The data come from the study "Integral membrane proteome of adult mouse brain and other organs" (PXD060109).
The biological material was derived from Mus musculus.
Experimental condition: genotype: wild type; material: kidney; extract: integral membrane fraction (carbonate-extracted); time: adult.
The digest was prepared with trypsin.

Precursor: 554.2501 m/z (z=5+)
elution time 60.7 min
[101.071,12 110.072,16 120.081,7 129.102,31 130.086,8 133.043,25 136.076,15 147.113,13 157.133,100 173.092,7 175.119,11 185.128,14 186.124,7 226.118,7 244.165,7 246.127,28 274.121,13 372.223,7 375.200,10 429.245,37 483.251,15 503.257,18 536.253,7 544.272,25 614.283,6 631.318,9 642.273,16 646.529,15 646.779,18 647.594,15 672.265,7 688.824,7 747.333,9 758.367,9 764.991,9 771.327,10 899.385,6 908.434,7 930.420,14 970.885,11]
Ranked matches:
  AIC[+57.0215]LC[+57.0215]HTVQVKDDHC[+57.0215]GDDVDGPQK (highly likely, 90%)
Mods: carbamidomethylation on C3, carbamidomethylation on C5 and carbamidomethylation on C15; Monoisotopic mass: 2766.2160 Da; Precursor error: -0.7 ppm; Explained intensity: 59%; Neutral mass: 2766.214 Da; Residues the ladder does not order: A1-I2, C3-C15, G16-D17, D18-V19, P22-Q23
Annotation: 157.133 a(2) | 429.245 y(4) | 129.102 y(1)-H2O | 246.127 int(IC[+57.0215]-CO) | 544.272 y(5) | 133.043 immonium C(cam) | 110.072 immonium H | 185.128 b(2) | 930.420 y(9) | 147.113 y(1) | 274.121 int(IC[+57.0215]) | 101.071 immonium Q | 758.367 y(7) | 130.086 y(1)-NH3 | 372.223 y(3) | 226.118 int(PQ)